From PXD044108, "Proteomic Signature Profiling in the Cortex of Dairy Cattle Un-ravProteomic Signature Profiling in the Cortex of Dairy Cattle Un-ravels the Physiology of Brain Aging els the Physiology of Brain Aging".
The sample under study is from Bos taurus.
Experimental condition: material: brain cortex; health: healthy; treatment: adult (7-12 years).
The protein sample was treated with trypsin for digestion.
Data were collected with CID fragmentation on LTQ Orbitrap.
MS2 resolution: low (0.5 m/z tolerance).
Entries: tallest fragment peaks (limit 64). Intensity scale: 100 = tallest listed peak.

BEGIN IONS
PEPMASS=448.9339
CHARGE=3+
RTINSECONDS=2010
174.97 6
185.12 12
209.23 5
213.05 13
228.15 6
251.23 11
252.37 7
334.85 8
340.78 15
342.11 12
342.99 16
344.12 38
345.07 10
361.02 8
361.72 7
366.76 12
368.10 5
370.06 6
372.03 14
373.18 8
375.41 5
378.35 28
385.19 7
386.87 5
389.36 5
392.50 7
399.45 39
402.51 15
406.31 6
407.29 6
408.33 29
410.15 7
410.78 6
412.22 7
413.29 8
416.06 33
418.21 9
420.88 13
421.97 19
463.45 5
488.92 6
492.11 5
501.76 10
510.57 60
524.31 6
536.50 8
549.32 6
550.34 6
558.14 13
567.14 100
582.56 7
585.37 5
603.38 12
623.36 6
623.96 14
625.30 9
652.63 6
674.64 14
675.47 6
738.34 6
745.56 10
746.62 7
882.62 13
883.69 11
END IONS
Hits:
* VLLHHAANSVKR: 99%
Formula: C59H101N21O15
Share of listed intensity explained: 37%
Bonds covered: 8 of 11
Protein's organism: Bos taurus
Stretches of unproven order: N8-S9, V10-R12
Matched peaks: y9^3+ (340.78), b7^2+ (372.03), y3 (402.51), y11^3+ (416.06), b4 (463.45), y9^2+ (510.57), y10-H2O^2+ (558.14), y10^2+ (567.14), y5 (603.38), y6 (674.64), y6 isotope (675.47), y7 (745.56), y8 (882.62)